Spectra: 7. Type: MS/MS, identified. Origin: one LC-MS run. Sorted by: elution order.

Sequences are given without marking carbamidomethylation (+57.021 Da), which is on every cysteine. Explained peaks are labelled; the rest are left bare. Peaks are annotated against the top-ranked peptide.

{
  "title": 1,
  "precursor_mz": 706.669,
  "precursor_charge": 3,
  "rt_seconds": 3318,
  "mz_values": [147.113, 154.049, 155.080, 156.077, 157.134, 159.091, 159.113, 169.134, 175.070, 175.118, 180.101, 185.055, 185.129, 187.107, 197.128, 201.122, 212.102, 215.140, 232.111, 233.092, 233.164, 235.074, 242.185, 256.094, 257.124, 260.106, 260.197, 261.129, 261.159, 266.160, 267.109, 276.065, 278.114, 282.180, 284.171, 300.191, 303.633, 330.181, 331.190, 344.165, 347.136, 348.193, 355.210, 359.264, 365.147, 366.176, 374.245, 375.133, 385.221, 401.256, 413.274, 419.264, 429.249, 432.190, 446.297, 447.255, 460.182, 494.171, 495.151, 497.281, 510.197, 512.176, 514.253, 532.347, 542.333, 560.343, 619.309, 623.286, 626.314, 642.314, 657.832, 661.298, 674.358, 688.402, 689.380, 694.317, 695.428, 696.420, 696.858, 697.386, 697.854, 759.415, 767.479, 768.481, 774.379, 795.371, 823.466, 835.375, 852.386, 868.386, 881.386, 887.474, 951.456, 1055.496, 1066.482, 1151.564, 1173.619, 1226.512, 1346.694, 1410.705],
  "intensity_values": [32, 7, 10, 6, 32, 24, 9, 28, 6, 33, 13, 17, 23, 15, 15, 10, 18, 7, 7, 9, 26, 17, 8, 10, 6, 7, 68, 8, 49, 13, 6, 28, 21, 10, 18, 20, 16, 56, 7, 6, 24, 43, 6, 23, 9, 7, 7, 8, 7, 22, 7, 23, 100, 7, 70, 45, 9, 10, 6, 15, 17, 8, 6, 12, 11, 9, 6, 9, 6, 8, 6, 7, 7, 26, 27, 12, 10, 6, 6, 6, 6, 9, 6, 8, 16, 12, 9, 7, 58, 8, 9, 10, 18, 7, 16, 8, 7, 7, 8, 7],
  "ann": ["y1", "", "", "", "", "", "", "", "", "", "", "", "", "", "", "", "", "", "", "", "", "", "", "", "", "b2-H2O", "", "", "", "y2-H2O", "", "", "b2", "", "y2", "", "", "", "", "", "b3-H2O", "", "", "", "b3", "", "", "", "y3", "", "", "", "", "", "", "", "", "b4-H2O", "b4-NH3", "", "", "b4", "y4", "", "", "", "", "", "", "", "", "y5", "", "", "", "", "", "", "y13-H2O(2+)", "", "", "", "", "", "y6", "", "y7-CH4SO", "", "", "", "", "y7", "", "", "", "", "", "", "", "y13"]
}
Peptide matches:
1) YNSM(ox)PVPGPNGTILM(ox)ETHK (90%)
Mods: oxidation on M4 and oxidation on M15; Matched intensity: 13%; Bond coverage: 11 of 18; Order not fixed by the main ion series: Y1-N2, P5-V6, P7-T12

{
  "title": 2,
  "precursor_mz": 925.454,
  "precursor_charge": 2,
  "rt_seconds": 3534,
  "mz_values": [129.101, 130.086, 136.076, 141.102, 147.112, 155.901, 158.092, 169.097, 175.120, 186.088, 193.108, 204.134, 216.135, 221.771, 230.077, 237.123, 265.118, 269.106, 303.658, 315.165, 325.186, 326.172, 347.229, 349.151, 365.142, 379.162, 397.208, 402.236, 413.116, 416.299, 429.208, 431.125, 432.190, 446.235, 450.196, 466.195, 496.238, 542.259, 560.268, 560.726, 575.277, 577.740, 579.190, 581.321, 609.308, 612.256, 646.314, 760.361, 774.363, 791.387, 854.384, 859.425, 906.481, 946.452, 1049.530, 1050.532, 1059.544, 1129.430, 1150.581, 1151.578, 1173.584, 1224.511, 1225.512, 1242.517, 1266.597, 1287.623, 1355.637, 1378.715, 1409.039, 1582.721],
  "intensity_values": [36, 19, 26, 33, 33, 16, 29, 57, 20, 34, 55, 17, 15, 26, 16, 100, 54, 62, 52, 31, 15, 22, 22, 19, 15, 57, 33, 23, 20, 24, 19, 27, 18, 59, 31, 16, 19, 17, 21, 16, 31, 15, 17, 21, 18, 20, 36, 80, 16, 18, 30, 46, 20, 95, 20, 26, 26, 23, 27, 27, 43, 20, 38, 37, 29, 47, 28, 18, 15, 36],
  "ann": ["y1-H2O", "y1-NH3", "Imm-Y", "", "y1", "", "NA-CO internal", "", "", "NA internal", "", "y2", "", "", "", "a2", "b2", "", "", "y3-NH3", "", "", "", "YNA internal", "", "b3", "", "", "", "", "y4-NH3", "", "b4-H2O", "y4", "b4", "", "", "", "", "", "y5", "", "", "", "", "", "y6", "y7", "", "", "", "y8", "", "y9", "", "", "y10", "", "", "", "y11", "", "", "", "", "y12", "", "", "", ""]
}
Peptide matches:
1) TYNALNNLSVNAENQGK (99%)
Mods: none; Matched intensity: 46%; Bond coverage: 14 of 16; Order not fixed by the main ion series: T1-Y2, N14-Q15

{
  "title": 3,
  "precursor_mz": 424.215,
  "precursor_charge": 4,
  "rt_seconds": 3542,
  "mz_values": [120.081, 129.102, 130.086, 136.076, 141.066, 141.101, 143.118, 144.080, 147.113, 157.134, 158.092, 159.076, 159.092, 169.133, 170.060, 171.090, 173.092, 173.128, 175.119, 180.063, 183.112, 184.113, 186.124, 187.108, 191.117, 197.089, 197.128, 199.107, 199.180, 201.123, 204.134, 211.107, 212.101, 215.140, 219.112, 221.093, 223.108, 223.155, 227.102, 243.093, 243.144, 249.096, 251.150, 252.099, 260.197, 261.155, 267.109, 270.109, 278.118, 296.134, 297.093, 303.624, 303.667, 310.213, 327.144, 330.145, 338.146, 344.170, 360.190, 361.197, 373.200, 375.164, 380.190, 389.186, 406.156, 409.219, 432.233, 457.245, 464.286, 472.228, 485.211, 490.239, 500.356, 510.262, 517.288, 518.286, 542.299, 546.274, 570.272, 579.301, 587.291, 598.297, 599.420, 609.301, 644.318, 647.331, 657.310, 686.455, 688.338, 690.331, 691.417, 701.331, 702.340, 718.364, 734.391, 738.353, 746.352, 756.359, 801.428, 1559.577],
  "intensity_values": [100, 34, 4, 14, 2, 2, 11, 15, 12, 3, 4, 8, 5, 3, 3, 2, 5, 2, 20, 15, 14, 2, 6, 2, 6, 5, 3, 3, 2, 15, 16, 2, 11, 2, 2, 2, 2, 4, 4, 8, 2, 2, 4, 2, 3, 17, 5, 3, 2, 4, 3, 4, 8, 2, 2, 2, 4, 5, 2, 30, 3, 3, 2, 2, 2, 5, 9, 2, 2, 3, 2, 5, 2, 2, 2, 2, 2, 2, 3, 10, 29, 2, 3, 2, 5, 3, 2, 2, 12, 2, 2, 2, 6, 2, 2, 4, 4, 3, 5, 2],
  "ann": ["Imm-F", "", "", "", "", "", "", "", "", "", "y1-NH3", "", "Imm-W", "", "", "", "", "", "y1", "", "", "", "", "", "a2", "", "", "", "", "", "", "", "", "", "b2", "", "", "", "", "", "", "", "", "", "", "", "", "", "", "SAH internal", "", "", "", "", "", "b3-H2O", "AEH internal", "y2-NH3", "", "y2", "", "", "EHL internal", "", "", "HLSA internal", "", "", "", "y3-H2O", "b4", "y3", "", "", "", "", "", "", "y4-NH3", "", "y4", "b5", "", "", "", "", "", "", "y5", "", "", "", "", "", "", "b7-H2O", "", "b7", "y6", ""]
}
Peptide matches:
1) FAEHLSAHITPEWR (99%)
Mods: none; Matched intensity: 40%; Bond coverage: 10 of 13; Order not fixed by the main ion series: F1-A2, E3-H4, S6-A7

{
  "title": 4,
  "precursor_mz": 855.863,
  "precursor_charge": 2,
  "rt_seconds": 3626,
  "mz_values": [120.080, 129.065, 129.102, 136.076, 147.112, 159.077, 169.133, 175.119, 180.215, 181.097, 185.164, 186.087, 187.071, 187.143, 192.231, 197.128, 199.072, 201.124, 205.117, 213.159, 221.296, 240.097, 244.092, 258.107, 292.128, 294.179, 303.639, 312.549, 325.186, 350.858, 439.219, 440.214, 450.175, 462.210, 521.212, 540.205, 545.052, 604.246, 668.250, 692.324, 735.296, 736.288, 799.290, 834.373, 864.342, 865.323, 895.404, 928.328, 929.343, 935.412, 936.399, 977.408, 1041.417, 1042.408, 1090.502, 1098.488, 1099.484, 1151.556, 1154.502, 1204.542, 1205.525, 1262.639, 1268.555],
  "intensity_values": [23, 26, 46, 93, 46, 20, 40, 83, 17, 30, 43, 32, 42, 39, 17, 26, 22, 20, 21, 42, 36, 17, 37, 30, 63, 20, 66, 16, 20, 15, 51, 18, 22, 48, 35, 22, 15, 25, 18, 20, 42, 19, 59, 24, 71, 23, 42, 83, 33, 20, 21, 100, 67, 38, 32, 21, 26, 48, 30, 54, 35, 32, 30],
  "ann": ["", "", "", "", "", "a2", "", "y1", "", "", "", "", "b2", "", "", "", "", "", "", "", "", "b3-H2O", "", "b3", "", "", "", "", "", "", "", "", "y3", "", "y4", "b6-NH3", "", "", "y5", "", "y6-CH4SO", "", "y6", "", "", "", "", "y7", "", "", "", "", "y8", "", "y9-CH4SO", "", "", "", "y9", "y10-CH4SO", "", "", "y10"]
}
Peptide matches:
1) GEAGQNLLEMM(ox)ACDR (95%)
2) GEAGQNLLEM(ox)MACDR (5%)
Mods: oxidation on M11; Matched intensity: 30%; Bond coverage: 11 of 14; Order not fixed by the main ion series: G1-E2, G4-Q5, C13-D14

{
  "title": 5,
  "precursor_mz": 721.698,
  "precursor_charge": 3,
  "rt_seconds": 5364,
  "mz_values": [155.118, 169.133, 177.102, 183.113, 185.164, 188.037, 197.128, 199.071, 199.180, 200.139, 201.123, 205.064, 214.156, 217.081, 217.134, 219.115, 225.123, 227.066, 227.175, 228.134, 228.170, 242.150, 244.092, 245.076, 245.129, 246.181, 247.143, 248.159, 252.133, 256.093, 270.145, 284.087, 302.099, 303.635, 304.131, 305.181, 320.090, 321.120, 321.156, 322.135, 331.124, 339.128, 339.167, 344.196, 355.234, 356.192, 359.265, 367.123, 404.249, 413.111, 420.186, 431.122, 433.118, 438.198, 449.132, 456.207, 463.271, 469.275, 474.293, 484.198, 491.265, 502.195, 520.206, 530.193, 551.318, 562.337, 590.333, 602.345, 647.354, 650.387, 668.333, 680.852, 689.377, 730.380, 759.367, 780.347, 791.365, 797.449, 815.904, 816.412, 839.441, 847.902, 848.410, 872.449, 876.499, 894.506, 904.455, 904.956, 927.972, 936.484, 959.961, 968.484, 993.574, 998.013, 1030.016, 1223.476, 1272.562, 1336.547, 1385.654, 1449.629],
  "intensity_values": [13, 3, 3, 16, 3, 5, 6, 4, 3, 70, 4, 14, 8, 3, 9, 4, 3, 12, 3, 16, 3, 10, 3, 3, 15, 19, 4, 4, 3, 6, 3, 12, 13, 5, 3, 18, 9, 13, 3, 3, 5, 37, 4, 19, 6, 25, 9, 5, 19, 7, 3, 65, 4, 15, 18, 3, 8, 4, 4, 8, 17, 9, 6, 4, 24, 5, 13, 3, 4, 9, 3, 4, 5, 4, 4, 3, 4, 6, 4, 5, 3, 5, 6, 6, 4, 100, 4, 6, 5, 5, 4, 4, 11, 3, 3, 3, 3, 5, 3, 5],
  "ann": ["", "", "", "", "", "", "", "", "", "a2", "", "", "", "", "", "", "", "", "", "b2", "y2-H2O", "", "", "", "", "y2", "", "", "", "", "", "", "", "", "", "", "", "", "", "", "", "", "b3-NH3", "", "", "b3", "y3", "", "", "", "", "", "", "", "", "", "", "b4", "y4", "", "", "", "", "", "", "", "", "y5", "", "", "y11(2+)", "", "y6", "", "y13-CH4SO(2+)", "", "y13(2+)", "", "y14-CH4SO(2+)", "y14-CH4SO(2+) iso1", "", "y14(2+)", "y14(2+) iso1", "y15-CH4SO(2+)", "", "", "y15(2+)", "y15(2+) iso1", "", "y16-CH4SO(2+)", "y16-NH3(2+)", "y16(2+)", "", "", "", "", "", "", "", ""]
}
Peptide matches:
1) NLQLLMDRVDEM(ox)SQDIVK (85%)
2) NLQLLM(ox)DRVDEMSQDIVK (15%)
Mods: oxidation on M12; Matched intensity: 24%; Bond coverage: 10 of 17; Order not fixed by the main ion series: N1-L2, M6-D7, R8-M12, V17-K18
Further peaks fit a co-eluting peptide: EDGM(ox)VPFVFVGTK, 2+, precursor 721.35. Ions: b2 245.076, y2 248.159, b3 302.099, y3 305.181, y4 404.249, b4 449.132, y5 551.318, y6 650.387, y8 894.506, y9 993.574

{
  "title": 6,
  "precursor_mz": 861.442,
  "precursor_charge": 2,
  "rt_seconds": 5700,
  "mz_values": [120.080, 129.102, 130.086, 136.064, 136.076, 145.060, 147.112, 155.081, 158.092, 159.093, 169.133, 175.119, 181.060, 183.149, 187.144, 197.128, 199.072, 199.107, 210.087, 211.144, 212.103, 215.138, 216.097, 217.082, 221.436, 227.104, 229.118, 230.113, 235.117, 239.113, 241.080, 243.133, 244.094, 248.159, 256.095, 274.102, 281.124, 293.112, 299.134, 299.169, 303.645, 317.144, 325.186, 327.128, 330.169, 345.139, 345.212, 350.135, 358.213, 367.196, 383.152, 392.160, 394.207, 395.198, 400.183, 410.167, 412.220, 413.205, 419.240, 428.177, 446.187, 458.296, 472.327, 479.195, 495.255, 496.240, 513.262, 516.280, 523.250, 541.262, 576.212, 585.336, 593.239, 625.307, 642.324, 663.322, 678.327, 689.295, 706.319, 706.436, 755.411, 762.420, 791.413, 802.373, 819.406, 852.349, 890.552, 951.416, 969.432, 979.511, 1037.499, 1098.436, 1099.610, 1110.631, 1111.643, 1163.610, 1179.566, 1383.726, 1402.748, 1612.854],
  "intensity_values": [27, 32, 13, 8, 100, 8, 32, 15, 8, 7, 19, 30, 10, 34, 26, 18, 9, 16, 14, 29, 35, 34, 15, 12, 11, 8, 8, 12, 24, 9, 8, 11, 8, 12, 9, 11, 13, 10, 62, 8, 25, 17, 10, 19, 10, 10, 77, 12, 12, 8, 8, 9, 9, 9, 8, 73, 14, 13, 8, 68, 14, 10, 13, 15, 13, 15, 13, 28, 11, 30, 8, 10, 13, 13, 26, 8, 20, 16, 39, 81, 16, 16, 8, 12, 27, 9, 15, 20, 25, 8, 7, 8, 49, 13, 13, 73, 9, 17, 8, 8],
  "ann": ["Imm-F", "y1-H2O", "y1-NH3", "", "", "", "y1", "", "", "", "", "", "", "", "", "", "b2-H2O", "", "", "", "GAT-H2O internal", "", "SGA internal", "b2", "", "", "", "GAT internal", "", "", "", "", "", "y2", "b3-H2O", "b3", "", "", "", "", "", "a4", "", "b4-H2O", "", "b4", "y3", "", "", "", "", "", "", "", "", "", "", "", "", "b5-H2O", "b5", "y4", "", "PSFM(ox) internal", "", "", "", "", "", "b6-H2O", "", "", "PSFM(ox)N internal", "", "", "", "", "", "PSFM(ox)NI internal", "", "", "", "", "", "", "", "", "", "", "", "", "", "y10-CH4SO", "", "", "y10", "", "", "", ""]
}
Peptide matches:
1) ESGATIPSFM(ox)NIIPTK (99%)
Mods: oxidation on M10; Matched intensity: 34%; Bond coverage: 9 of 15; Order not fixed by the main ion series: E1-S2, P7-I12

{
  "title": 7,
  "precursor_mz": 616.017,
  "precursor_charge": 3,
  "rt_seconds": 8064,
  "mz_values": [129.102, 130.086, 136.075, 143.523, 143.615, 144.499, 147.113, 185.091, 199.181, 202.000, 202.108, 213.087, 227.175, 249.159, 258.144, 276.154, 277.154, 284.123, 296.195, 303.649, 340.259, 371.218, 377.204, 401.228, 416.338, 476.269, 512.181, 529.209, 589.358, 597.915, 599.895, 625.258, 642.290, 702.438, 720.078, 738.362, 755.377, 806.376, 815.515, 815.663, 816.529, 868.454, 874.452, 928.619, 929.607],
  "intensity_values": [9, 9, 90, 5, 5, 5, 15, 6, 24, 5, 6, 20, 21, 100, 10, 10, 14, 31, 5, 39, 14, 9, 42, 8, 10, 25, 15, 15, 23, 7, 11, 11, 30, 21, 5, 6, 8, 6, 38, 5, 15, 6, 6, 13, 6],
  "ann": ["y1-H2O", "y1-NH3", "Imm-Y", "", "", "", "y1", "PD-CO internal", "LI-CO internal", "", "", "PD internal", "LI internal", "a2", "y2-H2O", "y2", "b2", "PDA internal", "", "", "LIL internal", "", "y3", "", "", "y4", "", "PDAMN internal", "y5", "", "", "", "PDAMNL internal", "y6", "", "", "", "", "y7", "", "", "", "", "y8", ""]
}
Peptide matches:
1) YIPDAMNLILLLVTEK (99%)
Mods: none; Matched intensity: 74%; Bond coverage: 9 of 15; Order not fixed by the main ion series: Y1-I2, P3-L8

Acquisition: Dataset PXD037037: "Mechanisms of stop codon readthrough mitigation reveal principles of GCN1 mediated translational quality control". Species listed for the study: Caenorhabditis elegans and Homo sapiens. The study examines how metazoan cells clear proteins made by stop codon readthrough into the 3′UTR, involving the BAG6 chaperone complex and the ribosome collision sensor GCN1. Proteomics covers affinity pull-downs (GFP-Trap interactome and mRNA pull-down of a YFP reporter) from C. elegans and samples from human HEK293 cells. Enzymatic digestion was performed using trypsin. Instrument and fragmentation method: Q Exactive HF, HCD.